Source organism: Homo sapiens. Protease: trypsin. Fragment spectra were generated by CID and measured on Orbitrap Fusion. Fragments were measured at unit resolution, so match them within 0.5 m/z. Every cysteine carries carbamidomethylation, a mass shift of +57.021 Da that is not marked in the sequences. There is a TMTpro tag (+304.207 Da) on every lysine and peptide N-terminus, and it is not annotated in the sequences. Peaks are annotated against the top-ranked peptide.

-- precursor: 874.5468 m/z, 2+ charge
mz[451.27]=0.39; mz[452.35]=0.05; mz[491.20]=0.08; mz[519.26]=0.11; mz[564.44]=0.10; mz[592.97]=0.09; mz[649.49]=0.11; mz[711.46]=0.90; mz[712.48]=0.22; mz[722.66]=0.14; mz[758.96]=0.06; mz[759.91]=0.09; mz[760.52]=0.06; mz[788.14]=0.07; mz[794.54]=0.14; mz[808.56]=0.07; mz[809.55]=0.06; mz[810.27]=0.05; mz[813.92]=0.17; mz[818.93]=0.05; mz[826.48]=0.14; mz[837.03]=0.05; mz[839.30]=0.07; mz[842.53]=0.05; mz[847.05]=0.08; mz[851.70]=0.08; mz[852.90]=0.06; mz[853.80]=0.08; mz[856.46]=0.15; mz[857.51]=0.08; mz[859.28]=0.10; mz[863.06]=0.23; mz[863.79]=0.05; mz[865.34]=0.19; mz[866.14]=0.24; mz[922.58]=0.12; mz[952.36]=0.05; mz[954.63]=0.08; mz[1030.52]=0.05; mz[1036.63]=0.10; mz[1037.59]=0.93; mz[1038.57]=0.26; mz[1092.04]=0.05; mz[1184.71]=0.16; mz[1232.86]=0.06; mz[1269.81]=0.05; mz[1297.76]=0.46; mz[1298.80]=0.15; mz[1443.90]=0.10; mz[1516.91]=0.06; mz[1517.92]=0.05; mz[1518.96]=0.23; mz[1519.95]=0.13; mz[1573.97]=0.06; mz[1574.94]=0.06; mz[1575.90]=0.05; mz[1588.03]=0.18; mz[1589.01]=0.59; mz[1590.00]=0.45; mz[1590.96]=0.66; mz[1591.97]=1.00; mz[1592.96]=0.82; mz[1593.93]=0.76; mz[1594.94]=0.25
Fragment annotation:
| m/z | ion |
|---|---|
| 451.27 | y1 +K |
| 564.44 | y2 +L |
| 711.46 | y3 +F |
| 826.48 | y4 +D |
| 954.63 | y5 +Q |
| 794.54 | b2 +GK |
| 922.58 | b3 +Q |
| 1037.59 | b4 +D |
| 519.26 | b4++ |
| 1184.71 | b5 +F |
| 592.97 | b5++ |
| 1297.76 | b6 +L |
| 649.49 | b6++ |
| 808.56 | y4-H2O |
| 1269.81 | a6 |
| 865.34 | p-H2O++ |
| 452.35 | y1 isotope |
| 712.48 | y3 isotope |
| 1038.57 | b4 isotope |
| 1298.80 | b6 isotope |
Peptide call: GKQDFLK
Certainty: 0.95
Next best: none
Modifications: only the fixed ones
Chemical formula: C62[13C]21H137N13[15N]6O20
Calculated monoisotopic mass: 1747.0814 Da
Intensity explained: 37%
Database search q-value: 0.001
Precursor neutral mass: 1747.079 Da